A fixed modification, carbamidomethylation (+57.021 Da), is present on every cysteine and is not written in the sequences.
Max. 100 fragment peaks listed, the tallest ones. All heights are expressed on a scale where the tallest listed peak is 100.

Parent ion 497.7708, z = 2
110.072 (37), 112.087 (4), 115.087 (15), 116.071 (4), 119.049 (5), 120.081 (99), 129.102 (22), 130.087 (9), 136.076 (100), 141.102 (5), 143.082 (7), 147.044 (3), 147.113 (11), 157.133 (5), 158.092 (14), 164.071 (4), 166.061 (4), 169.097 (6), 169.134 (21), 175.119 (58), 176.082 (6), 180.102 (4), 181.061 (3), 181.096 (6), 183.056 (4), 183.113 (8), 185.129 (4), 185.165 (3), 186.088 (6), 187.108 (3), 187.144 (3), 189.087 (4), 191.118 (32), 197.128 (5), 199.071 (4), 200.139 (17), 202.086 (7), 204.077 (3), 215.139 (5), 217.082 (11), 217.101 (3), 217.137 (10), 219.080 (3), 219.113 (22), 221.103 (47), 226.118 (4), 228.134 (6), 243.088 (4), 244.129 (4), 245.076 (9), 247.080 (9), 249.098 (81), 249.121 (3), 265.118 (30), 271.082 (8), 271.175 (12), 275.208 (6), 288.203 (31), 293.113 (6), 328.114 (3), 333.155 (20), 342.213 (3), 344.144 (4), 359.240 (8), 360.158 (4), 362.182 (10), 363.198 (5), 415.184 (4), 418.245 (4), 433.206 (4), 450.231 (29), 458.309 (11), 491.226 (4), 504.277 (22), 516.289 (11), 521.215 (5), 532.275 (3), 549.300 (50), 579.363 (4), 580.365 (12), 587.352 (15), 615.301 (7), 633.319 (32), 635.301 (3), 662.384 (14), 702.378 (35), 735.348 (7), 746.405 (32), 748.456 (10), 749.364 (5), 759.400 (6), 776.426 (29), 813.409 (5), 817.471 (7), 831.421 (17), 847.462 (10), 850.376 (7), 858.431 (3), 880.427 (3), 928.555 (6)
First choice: FANIVSSTR (prob. 0.99)
Calculated monoisotopic mass: 993.5243 Da; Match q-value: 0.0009; Protein match: SFRICE_005170 (LOC118272931, A0A2H1VSL0); Residues: 328-336; Species: Spodoptera frugiperda; Neutral mass: 993.527 Da
Peaks accounted for: y1 at 175.119; y3 at 363.198; y4 at 450.231; y5 at 549.300; y6 at 662.384; y7 at 776.426; y8 at 847.462; b2 at 219.113; b3 at 333.155; y1-NH3 at 158.092; y4-NH3 at 433.206; y5-NH3 at 532.275; y7-NH3 at 759.400; a2 at 191.118; immonium R-NH3 at 112.087; immonium F at 120.081

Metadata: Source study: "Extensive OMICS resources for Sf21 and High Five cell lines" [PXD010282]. The study's record names Spodoptera frugiperda and Trichoplusia ni. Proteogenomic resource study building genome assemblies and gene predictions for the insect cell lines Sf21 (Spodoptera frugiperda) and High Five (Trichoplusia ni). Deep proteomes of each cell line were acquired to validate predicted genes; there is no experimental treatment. The protease used was trypsin. Charge deconvolution was applied to those fragments whose charge was readable.